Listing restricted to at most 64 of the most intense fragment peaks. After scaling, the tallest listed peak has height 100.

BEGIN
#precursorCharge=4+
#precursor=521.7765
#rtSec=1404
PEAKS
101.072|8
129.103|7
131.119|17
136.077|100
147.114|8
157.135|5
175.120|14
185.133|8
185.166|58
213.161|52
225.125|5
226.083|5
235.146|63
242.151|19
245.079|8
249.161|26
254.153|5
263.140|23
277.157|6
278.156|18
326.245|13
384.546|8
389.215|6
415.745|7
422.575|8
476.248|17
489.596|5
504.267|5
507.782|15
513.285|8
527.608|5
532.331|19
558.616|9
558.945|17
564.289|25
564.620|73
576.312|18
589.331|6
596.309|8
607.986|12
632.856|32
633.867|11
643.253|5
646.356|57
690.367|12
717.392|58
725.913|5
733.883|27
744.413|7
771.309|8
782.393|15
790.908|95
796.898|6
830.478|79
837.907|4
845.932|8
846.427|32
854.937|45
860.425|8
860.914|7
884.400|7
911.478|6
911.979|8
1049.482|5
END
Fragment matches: 175.120 -> y1 +R | 532.331 -> y4 +LLM | 744.413 -> y6 +PD | 507.782 -> y8(2+) +NR | 576.312 -> y9(2+) +H | 384.546 -> y9(3+) | 632.856 -> y10(2+) +L | 690.367 -> y11(2+) +D | 733.883 -> y12(2+) +S | 489.596 -> y12(3+) | 790.908 -> y13(2+) +N | 527.608 -> y13(3+) | 854.937 -> y14(2+) +Q | 911.478 -> y15(2+) +L | 607.986 -> y15(3+) | 263.140 -> b2 +VY | 782.393 -> y13-17(2+) | 845.932 -> y14-18(2+) | 846.427 -> y14-17(2+) | 235.146 -> a2 | 242.151 -> internal LQ | 249.161 -> internal YL-28 | 277.157 -> internal YL | 101.072 -> imm(Q) | 136.077 -> imm(Y) | 911.979 -> y15(2+) iso1
Possible sequences:
- VYLQNSDLHNRPDLLMR [confident]
Elemental formula: C90H146N28O27S
Precursor error: +6.5 ppm
Source protein: phosphoenolpyruvate carboxykinase (ATP) (C3Y92_12355, A0A4P6HLF3)
Position in protein: 552-568
Further peaks fit a co-eluting peptide: LVLAGLSGGAGK (2+, m/z 521.82): 147.114 -> y1 | 213.161 -> b2 | 326.245 -> b3 | 389.215 -> y5 | 476.248 -> y6 | 589.331 -> y7 | 646.356 -> y8 | 717.392 -> y9 | 830.478 -> y10

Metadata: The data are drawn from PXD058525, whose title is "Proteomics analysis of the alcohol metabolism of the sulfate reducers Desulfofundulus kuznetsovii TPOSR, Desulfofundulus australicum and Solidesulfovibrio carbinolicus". Recorded for this sample: material: cells; genotype: wild type; treatment: electron donor: ethanol; dose: 20 mM; medium: sulfate basal medium with cobalt and vitamin B12; time: mid-exponential phase. Digest: trypsin. The instrument in this experiment was Orbitrap Exploris 480; ions were fragmented by HCD.